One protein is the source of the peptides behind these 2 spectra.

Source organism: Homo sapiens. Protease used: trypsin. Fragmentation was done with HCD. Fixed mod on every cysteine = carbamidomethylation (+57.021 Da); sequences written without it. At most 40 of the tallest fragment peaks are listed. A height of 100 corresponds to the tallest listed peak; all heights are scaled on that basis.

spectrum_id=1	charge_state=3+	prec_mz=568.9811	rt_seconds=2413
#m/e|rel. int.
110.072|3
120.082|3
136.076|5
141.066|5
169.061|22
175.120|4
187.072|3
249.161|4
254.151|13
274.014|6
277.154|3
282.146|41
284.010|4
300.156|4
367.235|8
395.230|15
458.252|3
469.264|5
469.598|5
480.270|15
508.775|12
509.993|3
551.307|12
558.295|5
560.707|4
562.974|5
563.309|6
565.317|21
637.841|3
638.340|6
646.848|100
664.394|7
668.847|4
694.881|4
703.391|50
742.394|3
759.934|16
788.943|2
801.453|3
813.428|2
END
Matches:
1. [+42.0106]-SGLIYLTNHIAPHAR [0.99]
Identified fragments: immonium H 110.072, immonium Y 136.076, b2-18 169.061, y1 175.120, b2 187.072, internal-IY-28 249.161, internal-IY 277.154, b3-18 282.146, b3 300.156, b4-18 395.230, y8(2+) 458.252, y12(3+) 469.264, y12(3+) M+1 469.598, y4 480.270, y9(2+) 508.775, y5 551.307, b5-18 558.295, parent-18(3+) 562.974, parent-17(3+) 563.309, y10(2+) 565.317, y11-18(2+) 637.841, y11-17(2+) 638.340, y11(2+) 646.848, y6 664.394, y12-17(2+) 694.881, y12(2+) 703.391, y13(2+) 759.934, y7 801.453

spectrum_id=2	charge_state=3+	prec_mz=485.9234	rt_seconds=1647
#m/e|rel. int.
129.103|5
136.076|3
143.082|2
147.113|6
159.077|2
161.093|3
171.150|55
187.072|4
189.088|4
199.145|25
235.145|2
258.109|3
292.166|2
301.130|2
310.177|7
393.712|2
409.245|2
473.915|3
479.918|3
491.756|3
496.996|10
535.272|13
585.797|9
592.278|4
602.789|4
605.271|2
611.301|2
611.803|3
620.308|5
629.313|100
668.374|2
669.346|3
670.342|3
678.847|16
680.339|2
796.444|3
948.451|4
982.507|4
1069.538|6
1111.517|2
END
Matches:
1. VVSTSGEQMKVYK [0.99]
Identified fragments: y1-18 129.103, immonium Y 136.076, y1 147.113, internal-GE-28 159.077, internal-ST-28 161.093, a2 171.150, internal-GE 187.072, internal-ST 189.088, b2 199.145, internal-EQ 258.109, y2-18 292.166, y2 310.177, y3 409.245, parent-18(3+) 479.918, y8(2+) 491.756, y9(2+) 535.272, y10(2+) 585.797, y11-18(2+) 620.308, y11(2+) 629.313, y12(2+) 678.847, y6 796.444, y8 982.507, y9 1069.538

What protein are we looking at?
DNA-binding protein Ikaros (IKZF1, Q13422).

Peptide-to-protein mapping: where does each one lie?
SGLIYLTNHIAPHAR (409-423), VVSTSGEQMKVYK (451-463).

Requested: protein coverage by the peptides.
Covered residues: 28/519 (5%).